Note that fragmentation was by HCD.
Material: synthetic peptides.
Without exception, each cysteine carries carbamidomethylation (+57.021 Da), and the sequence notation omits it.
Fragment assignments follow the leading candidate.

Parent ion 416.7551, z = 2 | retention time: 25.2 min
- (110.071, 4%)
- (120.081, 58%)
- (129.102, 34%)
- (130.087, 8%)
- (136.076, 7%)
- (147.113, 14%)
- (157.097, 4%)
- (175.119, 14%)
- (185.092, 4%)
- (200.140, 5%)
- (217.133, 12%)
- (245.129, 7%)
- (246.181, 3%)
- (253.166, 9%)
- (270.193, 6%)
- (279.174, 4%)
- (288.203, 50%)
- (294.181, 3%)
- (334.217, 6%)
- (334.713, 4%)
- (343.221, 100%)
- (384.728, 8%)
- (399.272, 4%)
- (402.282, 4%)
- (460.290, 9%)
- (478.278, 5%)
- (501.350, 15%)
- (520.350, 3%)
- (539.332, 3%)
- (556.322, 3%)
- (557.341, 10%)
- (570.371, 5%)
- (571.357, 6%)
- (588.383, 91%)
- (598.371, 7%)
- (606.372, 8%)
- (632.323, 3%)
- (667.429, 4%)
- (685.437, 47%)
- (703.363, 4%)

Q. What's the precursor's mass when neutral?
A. 831.496 Da = 2 × (m/z − 1.00728).

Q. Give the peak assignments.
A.
y1 +K: 147.113
y2 +V: 246.181
y3 +R: 402.282
y4 +V: 501.350
y5 +S: 588.383
y6 +P: 685.437
y6 2+: 343.221
b2 +FP: 245.129
y1-H2O: 129.102
y1-NH3: 130.087
y5-H2O: 570.371
y5-NH3: 571.357
y6-H2O: 667.429
y6-H2O 2+: 334.217
a2: 217.133
int. PS-CO: 157.097
int. PS: 185.092
int. PSVRV: 539.332
Imm-F: 120.081

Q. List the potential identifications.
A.
  FPSVRVK (99%)

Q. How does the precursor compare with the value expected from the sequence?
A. By calculation the m/z is 416.7556, which means an error of -1.2 ppm.

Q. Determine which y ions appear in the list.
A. y1, y2, y3, y4, y5 and y6.

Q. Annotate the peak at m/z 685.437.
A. m/z: 685.437 | Ion: y6 | Description: the last 6 residues (PSVRVK), charge 1+

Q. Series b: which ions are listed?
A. b2.